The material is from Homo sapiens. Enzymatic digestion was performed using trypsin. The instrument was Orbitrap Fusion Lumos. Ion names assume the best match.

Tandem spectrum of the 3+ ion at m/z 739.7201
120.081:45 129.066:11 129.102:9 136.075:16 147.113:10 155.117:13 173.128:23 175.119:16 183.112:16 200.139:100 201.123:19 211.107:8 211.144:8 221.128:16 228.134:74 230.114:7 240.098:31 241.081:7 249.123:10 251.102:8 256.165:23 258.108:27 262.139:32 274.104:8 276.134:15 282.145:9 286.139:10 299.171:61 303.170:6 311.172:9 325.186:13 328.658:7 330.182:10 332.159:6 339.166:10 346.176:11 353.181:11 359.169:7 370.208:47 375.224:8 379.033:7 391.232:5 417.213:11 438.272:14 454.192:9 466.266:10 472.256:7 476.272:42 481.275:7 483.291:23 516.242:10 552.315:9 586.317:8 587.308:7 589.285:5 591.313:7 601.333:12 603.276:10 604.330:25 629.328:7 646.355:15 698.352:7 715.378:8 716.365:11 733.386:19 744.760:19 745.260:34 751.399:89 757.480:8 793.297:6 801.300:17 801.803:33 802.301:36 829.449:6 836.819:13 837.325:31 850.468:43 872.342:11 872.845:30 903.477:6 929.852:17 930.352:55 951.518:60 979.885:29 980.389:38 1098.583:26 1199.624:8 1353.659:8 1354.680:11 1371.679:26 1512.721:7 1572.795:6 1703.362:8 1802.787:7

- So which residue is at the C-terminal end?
  Lysine, symbol K.

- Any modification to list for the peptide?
  No modifications to list.

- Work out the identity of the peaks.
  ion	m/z
y1	147.113
y2	262.139
y3	375.224
y4	476.272
y5	604.330
y6	751.399
y7	850.468
y8	951.518
y9	1098.583
y10	1199.624
y12	1371.679
b2	228.134
b3	299.171
b4	370.208
b5	483.291
b6	646.355
b7	733.386
y1-H2O	129.102
y5-H2O	586.317
y5-NH3	587.308
y10-H2O++	591.313
y12-H2O	1353.659
b2-NH3	211.107
b3-NH3	282.145
b4-NH3	353.181
b5-NH3	466.266
b6-NH3	629.328
b7-H2O	715.378
b7-NH3	716.365
b8-NH3	829.449
a2	200.139
int. SI-CO	173.128
int. SI-H2O	183.112
int. SI	201.123
int. TF-CO	221.128
int. QT	230.114
int. TF	249.123
int. YS	251.102
int. LAA	256.165
int. GDT	274.104
int. FQ	276.134
int. IGD	286.139
imm F	120.081
imm Y	136.075

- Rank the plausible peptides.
    NLAALYSIGDTFTVFQTLDK - 99%

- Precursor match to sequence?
  The error is +0.9 ppm, given a calculated m/z of 739.7194.